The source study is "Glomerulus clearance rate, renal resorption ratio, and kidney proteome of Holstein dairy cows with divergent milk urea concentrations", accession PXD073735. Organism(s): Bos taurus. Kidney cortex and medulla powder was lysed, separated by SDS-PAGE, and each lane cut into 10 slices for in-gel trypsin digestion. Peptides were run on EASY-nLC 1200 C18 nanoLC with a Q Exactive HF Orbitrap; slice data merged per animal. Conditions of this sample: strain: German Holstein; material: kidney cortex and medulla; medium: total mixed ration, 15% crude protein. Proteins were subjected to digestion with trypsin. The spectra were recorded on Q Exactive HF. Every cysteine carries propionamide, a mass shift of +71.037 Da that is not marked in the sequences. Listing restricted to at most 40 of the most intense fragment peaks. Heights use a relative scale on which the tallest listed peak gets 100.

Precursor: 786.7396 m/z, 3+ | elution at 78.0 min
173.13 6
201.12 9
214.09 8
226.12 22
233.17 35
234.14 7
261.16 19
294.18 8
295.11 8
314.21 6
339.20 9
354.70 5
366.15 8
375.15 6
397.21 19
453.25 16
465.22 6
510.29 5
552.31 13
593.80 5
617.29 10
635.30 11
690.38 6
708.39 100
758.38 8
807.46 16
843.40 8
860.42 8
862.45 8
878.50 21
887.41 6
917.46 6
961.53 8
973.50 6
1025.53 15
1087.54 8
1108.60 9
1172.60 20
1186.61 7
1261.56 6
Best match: FLSSEAPQINVFM[Oxidation]AVPTIYSK (confidence 0.99)
Formula: C109H168N24O32S
Mass error: -0.3 ppm
Explained intensity: 88%
Cleavages seen: 13 of 20
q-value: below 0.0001
From protein: Malonate--CoA ligase ACSF3, mitochondrial (ACSF3, Q58DN7)
Location: 280-300
Taxon: Bos taurus
Neutral mass: 2357.197 Da
Order not shown by the fragments: F1-L2, S3-A6, P7-Q8, P16-T17, S20-K21
Annotation:
173.13 6 int. LS-CO
201.12 9 int. LS
214.09 8 ?
226.12 22 int. PQ
233.17 35 a2
234.14 7 y2
261.16 19 b2
294.18 8 ?
295.11 8 int. FM[Oxidation]
314.21 6 ?
339.20 9 int. PQI
354.70 5 y6^2+
366.15 8 int. FM[Oxidation]A
375.15 6 int. SSEA
397.21 19 y3
453.25 16 int. PQIN
465.22 6 int. VFM[Oxidation]A
510.29 5 y4
552.31 13 int. PQINV
593.80 5 ?
617.29 10 b6-H2O
635.30 11 b6
690.38 6 y6-H2O
708.39 100 y6
758.38 8 ?
807.46 16 y7
843.40 8 ?
860.42 8 b8
862.45 8 y15^2+
878.50 21 y8
887.41 6 ?
917.46 6 ?
961.53 8 y9-CH4SO
973.50 6 b9
1025.53 15 y9
1087.54 8 b10
1108.60 9 y10-CH4SO
1172.60 20 y10
1186.61 7 b11
1261.56 6 ?